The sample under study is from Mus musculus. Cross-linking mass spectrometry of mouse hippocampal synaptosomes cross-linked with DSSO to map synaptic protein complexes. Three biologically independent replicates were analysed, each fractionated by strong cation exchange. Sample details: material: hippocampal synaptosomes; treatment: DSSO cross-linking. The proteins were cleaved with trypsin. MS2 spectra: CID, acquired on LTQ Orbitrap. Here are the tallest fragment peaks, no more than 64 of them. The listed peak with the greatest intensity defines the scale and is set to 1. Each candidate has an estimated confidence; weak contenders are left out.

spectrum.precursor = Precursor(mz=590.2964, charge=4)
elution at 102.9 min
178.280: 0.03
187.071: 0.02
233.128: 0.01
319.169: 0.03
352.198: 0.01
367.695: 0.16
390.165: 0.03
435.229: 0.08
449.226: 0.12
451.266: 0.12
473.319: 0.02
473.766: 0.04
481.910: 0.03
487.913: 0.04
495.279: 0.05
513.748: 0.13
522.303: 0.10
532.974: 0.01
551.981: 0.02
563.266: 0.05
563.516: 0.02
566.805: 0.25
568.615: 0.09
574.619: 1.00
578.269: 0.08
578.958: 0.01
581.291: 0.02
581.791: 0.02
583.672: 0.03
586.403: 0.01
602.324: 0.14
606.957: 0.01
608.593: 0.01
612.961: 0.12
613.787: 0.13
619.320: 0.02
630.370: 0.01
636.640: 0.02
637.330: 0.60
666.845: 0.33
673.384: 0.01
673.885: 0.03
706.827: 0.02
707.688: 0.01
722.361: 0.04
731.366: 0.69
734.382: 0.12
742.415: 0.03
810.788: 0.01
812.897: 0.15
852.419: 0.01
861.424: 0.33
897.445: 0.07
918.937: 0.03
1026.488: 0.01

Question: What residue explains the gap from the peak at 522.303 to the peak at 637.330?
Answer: The spacing comes out at 115.027. That corresponds to aspartate (D), residue mass 115.027.

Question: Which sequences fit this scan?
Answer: HTLVADPYEEAWNQM[Oxidation]LLRR
Conf.: 0.99

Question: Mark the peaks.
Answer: [(473.766, "y7++"), (566.805, "y8++"), (602.324, "y9++"), (666.845, "y10++"), (731.366, "y11++"), (487.913, "y11+++"), (812.897, "y12++"), (861.424, "y13++"), (574.619, "y13+++"), (918.937, "y14++"), (612.961, "y14+++"), (636.640, "y15+++"), (352.198, "b3"), (451.266, "b4"), (522.303, "b5"), (637.330, "b6"), (319.169, "b6++"), (734.382, "b7"), (367.695, "b7++"), (897.445, "b8"), (449.226, "b8++"), (1026.488, "b9"), (513.748, "b9++"), (578.269, "b10++"), (613.787, "b11++"), (706.827, "b12++"), (722.361, "y11-H2O++"), (852.419, "y13-H2O++"), (619.320, "b6-H2O"), (187.071, "internal AD"), (390.165, "internal PYE")]

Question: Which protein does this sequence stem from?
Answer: Sodium/hydrogen exchanger 1 (Slc9a1, Q61165), residues 656 to 674.

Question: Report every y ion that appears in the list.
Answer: y7, y8, y9, y10, y11, y12, y13, y14 and y15.